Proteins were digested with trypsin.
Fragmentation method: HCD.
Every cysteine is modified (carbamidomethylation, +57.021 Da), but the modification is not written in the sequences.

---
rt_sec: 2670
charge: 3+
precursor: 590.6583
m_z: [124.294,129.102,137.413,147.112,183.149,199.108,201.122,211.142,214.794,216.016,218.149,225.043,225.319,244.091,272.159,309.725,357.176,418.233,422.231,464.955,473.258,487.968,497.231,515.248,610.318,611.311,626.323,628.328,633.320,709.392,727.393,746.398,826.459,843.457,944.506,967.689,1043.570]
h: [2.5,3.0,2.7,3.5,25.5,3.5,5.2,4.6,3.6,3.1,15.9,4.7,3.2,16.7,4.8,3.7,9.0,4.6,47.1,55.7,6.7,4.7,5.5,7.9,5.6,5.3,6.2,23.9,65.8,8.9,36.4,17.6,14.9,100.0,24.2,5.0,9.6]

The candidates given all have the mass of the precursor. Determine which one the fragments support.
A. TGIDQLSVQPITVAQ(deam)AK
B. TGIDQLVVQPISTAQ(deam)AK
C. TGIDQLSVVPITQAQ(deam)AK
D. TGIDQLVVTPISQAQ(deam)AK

Answer: D
The b and y ion matches total 6 for A, 10 for B, 6 for C and 14 for D.

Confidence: strong
Also possible: TGIDQLVVTPISQ(deam)AQAK [very weak]
Identified fragments (first sequence): y1-18 129.102 | y1 147.112 | int(PI-28) 183.149 | int(TP) 199.108 | y2-17 201.122 | int(PI) 211.142 | y2 218.149 | int(DQ) 244.091 | b3 272.159 | int(IDQ) 357.176 | y4 418.233 | y8^2 422.231 | b5-18 497.231 | b5 515.248 | b6-18 610.318 | b6-17 611.311 | b6 628.328 | y6 633.320 | b7-18 709.392 | b7 727.393 | y7 746.398 | b8 826.459 | y8 843.457 | y9 944.506 | y10 1043.570